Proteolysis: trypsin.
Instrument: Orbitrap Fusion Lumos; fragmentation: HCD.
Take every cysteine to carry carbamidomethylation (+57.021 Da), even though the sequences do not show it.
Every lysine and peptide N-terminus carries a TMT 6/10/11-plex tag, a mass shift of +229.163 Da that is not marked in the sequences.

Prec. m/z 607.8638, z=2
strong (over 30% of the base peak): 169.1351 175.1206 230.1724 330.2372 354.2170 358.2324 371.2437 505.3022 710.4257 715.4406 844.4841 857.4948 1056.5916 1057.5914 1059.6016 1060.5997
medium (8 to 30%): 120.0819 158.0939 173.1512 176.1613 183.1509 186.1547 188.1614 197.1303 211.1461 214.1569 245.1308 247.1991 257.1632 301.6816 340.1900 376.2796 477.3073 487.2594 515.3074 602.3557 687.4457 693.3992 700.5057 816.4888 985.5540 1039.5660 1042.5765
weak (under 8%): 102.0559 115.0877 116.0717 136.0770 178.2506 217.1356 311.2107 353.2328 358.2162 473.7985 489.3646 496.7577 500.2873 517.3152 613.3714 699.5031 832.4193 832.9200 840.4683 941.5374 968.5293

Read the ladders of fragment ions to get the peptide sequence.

Precursor at m/z 607.8638 and 2+, hence neutral mass 1213.713 Da.

Take water plus a proton (19.018) as the start and read the y series from the C-terminus:
y1 175.1206: +156.1028 = R
y3 371.2437: +196.1231 = a mass that would fit P + V
y4 500.2873: +129.0436 = E
y5 613.3714: +113.0841 = L/I
y6 710.4257: +97.0543 = P
y7 857.4948: +147.0691 = F
The whole peptide (MH+) lies 357.23 above the last y ion, matching Q with the terminal +229.16

Stepping through the b ions from the N-terminus, beginning from a proton (1.007):
b1 358.2324: +357.2251 = Q with the terminal +229.16
b2 505.3022: +147.0698 = F
b3 602.3557: +97.0535 = P
b4 715.4406: +113.0849 = L/I
b5 844.4841: +129.0435 = E
b6 941.5374: +97.0533 = P
The whole peptide (MH+ - H2O) lies 255.17 above the last b ion, matching a mass that would fit R + V

Across the two ladders, b 941.5374 to the complement of y 175.1206: 99.07 = V

Peptide: QFPLEPVR | calculated mass: 1213.702 Da. Caveat: nothing in these steps tells L from I.

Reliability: firm, 99%
Fragment assignments: 505.3022: b2, 230.1724: cleaved tag, 358.2324: b1, 175.1206: y1, 371.2437: y3, 844.4841: b5, 354.2170: y3-NH3, 710.4257: y6, 330.2372: a1, 715.4406: b4, 857.4948: y7, 169.1351: internal PV-CO, 477.3073: a2, 340.1900: internal PLE, 816.4888: a5, 197.1303: internal PV, 687.4457: a4, 158.0939: y1-NH3, 257.1632: y2-NH3, 211.1461: internal PL, 183.1509: internal PL-CO, 602.3557: b3, 487.2594: internal FPLE, 120.0819: imm(F), 693.3992: y6-NH3, 245.1308: internal FP, 840.4683: y7-NH3, 613.3714: y5, 217.1356: internal FP-CO, 102.0559: imm(E), 353.2328: y3-H2O, 941.5374: b6, 500.2873: y4, 358.2162: internal FPL